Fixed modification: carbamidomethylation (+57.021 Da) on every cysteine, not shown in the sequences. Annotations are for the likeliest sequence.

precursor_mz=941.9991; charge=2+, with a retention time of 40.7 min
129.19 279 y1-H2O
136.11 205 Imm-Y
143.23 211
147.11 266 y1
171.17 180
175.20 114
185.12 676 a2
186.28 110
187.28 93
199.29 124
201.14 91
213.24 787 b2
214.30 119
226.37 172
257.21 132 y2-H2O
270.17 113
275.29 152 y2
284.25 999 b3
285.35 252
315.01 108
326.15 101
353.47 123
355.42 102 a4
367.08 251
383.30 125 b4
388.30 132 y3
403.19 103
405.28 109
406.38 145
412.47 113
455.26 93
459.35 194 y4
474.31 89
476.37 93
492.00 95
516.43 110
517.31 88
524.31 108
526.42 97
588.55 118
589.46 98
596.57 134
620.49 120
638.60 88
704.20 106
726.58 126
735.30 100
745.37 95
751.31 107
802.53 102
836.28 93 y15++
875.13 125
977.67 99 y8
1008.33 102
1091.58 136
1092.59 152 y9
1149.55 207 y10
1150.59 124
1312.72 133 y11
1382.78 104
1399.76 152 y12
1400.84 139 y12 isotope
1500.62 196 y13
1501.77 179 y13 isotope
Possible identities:
  VIAVTSYGDDFQQAIKK: almost certain
Mods: none
Elemental formula: C85H135N21O27
Error: +0.0 ppm
Intensity explained: 51%
Bonds covered: 12 of 16
Residues the ladder does not order: V1-I2, D10-Q13

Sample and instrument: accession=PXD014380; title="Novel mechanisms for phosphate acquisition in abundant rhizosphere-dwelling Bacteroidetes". Sample species: Flavobacterium sp. 316. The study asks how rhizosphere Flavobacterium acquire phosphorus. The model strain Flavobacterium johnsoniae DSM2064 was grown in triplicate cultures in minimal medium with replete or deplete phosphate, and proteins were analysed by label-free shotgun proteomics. Cultures in Minimal A medium (glucose) with 1.4 mM or 50 µM KH2PO4, harvested mid-exponential (~18 h); tryptic peptides, nanoLC reversed phase C18 (PepMap), Orbitrap Fusion, HCD with ion trap MS2, label-free quantification (MaxQuant). Sample conditions: strain: DSM2064 (UW101); treatment: phosphate replete; dose: 1.4 mM KH2PO4; medium: Minimal A medium with glucose. Cleavage enzyme: trypsin. Acquisition instrument: Orbitrap Fusion ETD. The fragment scans are low resolution (about ±0.5 m/z).